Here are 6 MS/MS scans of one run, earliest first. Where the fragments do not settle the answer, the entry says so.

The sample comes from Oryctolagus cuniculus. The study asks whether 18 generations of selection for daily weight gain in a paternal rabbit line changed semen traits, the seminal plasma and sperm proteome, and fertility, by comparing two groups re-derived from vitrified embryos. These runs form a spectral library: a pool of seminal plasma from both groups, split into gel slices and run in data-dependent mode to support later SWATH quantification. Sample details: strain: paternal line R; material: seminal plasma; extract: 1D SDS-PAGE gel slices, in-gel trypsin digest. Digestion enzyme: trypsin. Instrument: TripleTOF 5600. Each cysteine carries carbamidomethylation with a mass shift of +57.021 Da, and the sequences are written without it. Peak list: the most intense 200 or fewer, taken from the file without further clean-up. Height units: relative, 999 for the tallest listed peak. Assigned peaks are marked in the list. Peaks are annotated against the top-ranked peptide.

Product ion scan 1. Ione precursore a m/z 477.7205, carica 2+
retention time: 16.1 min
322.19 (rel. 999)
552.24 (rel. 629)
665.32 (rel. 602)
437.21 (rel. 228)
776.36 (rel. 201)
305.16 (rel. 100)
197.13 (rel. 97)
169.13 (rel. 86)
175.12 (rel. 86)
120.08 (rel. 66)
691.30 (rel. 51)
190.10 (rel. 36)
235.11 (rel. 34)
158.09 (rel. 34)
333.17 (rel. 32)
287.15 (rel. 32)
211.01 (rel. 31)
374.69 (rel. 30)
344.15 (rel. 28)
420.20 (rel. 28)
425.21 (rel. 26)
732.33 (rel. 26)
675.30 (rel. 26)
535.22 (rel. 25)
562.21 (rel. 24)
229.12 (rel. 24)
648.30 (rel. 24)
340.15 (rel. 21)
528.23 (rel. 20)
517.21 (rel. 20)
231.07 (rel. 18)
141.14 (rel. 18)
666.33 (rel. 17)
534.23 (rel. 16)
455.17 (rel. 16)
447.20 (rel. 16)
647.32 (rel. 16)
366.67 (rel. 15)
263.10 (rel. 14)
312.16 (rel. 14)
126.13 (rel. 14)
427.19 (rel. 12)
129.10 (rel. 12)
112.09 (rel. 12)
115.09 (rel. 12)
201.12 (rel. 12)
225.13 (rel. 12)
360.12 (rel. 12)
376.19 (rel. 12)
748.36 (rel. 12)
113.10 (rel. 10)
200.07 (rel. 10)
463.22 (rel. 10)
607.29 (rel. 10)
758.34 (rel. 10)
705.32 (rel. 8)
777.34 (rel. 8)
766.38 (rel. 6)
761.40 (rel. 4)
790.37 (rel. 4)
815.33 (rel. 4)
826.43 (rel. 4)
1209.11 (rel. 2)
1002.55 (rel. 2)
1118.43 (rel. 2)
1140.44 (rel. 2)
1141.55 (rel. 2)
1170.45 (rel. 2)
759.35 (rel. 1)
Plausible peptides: unknown

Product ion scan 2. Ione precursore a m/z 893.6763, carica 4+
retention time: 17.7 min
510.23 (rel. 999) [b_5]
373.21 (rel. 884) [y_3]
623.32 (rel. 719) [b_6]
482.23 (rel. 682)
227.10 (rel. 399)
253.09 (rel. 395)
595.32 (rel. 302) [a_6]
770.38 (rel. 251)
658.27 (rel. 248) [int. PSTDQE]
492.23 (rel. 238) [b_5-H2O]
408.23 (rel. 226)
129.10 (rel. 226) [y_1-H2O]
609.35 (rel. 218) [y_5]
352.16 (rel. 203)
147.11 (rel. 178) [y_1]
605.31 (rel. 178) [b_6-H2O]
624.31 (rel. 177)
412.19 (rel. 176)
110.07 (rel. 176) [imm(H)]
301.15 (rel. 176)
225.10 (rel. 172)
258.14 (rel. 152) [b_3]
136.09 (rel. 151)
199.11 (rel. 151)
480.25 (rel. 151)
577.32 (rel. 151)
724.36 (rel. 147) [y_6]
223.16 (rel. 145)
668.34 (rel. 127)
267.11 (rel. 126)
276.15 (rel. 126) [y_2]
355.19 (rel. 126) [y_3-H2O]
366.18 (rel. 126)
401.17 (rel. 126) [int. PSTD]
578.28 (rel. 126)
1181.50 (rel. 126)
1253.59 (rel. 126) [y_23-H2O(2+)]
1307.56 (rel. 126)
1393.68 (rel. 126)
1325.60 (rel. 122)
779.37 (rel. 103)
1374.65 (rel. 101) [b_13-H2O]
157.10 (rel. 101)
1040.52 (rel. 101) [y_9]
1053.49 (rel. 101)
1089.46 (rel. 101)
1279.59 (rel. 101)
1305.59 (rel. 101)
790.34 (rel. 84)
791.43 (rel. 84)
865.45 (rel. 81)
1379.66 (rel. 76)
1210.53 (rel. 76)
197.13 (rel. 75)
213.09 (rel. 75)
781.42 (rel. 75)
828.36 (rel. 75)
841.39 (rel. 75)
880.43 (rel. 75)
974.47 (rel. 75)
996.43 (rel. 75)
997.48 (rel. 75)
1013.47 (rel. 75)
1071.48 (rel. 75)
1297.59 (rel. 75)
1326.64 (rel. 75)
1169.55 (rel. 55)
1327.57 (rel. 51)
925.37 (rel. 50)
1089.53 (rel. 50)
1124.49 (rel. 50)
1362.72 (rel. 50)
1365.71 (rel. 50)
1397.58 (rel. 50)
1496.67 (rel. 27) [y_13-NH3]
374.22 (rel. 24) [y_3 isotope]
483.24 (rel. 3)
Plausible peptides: {"ASVDHIPAKEQESPEGQAPSTDQETSKDHVPEK": "90%"}

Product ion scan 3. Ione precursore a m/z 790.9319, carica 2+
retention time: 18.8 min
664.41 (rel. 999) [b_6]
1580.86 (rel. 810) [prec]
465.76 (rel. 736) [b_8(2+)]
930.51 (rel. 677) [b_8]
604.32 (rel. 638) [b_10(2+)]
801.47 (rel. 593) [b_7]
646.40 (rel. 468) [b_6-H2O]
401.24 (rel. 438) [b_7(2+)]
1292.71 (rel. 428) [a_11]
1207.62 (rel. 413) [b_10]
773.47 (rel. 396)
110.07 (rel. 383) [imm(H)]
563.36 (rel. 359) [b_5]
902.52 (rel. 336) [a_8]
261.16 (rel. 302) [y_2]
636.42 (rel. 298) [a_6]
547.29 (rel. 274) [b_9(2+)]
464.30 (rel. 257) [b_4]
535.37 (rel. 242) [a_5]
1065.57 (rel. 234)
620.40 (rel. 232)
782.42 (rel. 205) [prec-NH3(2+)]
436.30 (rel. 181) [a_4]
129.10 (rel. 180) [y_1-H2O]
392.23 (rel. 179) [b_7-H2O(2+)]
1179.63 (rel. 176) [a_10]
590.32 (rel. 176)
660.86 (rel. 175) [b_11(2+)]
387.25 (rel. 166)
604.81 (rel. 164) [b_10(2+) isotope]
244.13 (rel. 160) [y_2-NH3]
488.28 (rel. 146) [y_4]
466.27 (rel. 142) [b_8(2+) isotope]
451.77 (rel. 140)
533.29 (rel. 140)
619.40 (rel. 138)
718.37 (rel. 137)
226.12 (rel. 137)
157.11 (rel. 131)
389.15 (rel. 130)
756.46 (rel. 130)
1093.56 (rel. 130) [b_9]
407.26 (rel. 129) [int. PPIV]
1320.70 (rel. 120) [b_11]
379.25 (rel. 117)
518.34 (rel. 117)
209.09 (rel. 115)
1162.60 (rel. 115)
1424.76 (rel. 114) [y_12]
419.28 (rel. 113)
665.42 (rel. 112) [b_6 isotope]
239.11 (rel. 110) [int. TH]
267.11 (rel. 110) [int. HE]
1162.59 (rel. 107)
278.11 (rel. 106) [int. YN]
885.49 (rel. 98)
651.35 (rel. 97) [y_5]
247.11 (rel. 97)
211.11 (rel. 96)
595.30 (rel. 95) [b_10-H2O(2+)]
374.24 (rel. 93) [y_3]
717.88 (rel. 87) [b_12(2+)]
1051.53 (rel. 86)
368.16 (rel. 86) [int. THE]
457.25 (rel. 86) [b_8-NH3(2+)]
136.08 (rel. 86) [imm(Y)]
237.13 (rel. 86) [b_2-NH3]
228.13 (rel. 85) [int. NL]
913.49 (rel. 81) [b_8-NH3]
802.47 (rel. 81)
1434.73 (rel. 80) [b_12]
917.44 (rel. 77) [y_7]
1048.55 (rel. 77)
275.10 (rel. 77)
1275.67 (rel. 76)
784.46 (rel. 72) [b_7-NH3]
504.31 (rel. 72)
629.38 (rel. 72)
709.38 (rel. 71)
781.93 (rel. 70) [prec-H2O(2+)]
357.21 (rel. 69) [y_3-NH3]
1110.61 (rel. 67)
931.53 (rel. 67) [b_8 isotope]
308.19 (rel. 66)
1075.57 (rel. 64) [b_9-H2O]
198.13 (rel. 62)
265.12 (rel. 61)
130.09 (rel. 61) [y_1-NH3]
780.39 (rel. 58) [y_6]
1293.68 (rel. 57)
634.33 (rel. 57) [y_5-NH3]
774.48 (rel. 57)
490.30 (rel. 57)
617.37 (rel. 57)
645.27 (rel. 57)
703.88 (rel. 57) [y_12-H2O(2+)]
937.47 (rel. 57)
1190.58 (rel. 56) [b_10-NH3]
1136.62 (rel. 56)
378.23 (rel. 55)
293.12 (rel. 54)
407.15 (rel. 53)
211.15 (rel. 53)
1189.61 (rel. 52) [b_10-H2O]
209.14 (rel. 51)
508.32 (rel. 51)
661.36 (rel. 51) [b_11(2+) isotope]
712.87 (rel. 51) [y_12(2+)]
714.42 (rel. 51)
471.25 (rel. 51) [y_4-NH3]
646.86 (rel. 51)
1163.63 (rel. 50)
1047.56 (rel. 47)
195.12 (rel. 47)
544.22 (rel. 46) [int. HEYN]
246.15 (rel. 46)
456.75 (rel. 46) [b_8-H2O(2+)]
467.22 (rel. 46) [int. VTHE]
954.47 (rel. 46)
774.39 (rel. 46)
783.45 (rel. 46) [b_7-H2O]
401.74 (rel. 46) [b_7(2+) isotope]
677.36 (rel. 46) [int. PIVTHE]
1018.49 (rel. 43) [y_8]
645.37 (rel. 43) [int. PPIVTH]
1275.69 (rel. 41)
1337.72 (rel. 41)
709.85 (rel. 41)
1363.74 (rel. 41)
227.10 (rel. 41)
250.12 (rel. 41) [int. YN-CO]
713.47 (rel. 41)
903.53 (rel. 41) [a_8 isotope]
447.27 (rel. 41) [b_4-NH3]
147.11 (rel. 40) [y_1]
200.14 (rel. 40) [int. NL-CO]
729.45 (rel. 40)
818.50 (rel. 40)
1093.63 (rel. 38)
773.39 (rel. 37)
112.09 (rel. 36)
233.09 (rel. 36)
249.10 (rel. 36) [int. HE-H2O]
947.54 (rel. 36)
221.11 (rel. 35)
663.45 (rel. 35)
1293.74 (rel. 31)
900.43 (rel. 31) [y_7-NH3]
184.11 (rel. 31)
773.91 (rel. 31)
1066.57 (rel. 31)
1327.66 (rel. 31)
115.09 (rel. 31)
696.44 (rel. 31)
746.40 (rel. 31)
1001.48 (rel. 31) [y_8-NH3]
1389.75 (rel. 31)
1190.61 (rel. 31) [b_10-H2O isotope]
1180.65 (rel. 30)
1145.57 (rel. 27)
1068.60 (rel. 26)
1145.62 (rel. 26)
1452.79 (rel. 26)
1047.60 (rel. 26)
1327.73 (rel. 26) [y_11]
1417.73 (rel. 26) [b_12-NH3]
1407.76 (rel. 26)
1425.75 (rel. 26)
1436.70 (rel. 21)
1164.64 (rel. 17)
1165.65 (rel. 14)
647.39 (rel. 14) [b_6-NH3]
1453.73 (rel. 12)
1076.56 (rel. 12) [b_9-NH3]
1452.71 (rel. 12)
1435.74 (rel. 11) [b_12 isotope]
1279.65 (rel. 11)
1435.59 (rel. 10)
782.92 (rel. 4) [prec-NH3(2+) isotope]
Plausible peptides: {"RPPIVTHEYNLNK": "99%"}

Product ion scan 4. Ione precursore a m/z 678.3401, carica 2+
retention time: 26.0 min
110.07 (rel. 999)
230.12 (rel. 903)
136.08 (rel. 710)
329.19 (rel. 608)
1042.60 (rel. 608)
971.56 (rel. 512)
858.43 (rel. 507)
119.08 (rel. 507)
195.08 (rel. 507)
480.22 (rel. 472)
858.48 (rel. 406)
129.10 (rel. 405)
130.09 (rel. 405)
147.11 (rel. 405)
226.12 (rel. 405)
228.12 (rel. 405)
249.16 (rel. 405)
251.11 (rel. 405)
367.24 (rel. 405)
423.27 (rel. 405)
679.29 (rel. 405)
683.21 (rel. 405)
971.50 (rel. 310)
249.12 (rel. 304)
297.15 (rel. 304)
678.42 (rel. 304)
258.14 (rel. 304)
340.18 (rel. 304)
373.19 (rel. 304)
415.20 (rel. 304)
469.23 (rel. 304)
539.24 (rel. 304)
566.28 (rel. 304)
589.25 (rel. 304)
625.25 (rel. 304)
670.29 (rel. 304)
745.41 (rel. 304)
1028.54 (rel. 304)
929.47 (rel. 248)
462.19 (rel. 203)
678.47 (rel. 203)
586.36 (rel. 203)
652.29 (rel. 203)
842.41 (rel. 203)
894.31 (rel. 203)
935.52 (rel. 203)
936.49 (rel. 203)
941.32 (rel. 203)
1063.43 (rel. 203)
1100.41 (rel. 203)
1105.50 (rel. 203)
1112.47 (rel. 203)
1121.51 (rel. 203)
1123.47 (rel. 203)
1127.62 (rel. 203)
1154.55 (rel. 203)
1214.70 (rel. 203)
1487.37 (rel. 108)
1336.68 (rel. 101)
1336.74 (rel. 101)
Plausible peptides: no reliable match

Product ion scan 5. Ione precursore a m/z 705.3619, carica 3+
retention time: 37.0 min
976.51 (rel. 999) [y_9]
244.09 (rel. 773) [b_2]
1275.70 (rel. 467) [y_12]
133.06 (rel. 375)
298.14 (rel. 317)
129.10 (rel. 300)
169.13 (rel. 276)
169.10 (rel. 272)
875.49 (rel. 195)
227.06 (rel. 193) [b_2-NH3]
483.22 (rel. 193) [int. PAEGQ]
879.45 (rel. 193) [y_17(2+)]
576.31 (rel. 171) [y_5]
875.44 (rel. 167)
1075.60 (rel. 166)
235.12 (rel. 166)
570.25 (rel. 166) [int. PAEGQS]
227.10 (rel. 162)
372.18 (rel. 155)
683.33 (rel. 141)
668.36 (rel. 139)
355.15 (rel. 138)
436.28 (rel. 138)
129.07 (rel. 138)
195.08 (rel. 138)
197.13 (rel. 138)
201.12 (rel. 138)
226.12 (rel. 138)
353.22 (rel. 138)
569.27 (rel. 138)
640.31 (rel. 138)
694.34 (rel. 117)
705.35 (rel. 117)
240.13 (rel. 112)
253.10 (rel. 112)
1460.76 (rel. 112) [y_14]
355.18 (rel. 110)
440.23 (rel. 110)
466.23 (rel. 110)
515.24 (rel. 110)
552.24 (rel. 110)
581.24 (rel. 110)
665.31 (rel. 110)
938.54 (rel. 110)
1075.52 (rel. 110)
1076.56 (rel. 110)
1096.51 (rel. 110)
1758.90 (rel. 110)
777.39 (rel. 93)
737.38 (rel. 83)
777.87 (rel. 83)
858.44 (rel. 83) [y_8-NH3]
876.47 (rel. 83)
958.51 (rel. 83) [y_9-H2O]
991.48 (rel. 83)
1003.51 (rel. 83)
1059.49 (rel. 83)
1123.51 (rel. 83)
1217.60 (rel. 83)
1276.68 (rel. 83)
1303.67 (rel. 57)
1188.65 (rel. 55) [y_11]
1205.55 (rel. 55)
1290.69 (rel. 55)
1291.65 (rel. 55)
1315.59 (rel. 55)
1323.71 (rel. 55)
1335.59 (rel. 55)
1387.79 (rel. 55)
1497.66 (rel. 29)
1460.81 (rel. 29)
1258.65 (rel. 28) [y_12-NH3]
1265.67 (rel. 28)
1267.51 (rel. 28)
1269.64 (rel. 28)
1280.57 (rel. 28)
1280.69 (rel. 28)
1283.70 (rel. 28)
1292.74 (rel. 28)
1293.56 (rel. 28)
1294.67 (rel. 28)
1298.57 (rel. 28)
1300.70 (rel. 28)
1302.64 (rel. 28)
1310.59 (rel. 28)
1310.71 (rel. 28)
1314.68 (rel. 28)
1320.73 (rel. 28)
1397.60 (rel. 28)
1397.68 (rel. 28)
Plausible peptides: {"DQLPAEGQSLVTGLEASKDR": "90%"}

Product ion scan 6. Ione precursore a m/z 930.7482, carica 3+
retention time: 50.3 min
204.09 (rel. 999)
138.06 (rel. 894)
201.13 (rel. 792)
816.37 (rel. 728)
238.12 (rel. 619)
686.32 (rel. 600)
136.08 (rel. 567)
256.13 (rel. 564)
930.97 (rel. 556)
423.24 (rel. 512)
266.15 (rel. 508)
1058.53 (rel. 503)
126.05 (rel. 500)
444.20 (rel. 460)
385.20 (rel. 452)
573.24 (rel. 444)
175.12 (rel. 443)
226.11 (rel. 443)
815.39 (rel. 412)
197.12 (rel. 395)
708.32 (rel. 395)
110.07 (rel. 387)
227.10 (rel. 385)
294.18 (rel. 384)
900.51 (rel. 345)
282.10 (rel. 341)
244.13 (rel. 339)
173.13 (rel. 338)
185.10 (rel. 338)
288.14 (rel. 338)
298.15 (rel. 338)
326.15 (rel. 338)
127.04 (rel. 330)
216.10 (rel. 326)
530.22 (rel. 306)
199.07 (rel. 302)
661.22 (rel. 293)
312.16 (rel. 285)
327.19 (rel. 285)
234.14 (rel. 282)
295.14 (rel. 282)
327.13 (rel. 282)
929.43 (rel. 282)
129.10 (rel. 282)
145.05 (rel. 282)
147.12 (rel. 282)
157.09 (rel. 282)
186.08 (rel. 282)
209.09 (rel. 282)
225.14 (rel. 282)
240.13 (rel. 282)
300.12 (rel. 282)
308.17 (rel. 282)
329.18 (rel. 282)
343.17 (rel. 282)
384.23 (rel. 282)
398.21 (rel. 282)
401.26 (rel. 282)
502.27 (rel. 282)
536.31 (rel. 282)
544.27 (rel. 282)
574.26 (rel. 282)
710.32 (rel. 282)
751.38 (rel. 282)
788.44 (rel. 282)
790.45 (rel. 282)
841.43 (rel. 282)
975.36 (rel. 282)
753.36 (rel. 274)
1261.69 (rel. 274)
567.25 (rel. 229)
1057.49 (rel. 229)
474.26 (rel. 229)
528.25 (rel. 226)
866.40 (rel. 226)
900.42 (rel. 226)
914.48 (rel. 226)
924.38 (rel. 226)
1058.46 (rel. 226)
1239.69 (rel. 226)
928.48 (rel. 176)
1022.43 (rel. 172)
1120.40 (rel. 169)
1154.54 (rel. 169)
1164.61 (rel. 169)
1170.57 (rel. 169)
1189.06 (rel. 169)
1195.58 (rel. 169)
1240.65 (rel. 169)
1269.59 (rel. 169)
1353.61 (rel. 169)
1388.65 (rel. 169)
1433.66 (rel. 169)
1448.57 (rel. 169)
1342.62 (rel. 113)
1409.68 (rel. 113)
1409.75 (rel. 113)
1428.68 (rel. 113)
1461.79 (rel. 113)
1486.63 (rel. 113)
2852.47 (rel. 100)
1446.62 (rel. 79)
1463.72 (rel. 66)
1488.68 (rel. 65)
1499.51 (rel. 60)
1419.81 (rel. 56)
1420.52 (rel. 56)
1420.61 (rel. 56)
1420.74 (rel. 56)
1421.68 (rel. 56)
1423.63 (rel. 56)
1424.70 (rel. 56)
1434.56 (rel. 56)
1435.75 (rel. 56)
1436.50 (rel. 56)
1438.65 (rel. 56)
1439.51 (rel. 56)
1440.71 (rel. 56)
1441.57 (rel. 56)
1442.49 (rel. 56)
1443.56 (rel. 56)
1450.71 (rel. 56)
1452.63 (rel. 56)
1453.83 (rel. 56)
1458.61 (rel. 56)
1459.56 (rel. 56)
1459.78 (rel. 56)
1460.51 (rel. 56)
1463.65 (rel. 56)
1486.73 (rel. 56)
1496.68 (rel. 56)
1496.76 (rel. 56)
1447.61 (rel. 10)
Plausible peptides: unidentified